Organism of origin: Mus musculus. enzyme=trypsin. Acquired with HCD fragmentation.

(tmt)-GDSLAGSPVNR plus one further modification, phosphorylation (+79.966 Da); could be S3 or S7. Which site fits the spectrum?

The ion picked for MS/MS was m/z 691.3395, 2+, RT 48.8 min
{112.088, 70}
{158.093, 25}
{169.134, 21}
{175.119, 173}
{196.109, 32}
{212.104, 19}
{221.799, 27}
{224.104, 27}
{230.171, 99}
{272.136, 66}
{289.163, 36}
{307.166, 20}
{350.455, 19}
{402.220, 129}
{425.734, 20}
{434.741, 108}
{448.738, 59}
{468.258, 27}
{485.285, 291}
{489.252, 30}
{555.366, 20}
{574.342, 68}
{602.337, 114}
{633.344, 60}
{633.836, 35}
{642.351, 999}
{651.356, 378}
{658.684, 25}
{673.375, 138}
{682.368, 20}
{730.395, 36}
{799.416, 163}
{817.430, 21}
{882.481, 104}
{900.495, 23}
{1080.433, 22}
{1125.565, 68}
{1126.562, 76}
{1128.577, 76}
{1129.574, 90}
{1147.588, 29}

(tmt)-GDSLAGS(ph)PVNR, with S7 as the site. The signal assigned to b4 at 602.337, b5 at 673.375 and b6 at 730.395 is compatible with S7 and not with S3.

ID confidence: very high
Fragment matches: 642.351 (precursor-H3PO4 2+); 485.285 (y4); 175.119 (y1); 799.416 (b7-H3PO4); 673.375 (b5); 402.220 (b2); 602.337 (b4); 882.481 (y9-H3PO4); 230.171 (whole tag); 112.088 (R-NH3 immonium); 574.342 (a4); 272.136 (y2-NH3); 730.395 (b6); 289.163 (y2); 489.252 (b3); 468.258 (y4-NH3); 158.093 (y1-NH3); 682.368 (y7-H3PO4)